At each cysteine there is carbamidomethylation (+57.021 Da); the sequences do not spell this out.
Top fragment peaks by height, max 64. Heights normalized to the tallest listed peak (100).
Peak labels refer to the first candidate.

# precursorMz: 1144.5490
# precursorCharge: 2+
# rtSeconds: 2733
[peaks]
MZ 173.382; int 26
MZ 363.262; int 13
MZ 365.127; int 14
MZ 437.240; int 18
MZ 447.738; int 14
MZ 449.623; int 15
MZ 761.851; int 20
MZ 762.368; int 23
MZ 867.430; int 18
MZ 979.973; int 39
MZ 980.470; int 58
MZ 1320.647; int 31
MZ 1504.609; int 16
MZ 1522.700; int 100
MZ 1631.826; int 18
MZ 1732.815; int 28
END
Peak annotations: 1522.700 y12, 980.470 y16^2 13C, 979.973 y16^2, 1732.815 y14, 761.851 y12^2, 437.240 PEPI internal
Proposed peptide: SLEPEPIPFWDDNLEM(ox)ALR, probability 60%; or something else, probability 40%
Observed mass: 2287.083 Da

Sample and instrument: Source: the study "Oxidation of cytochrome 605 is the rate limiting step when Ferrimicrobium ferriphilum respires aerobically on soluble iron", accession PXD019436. The sample was prepared from Ferrimicrobium acidiphilum DSM 19497. Sample conditions: strain: DSM 19497; material: cells. Proteolysis was carried out with trypsin. Fragmentation was carried out by HCD, with Orbitrap Fusion as the instrument.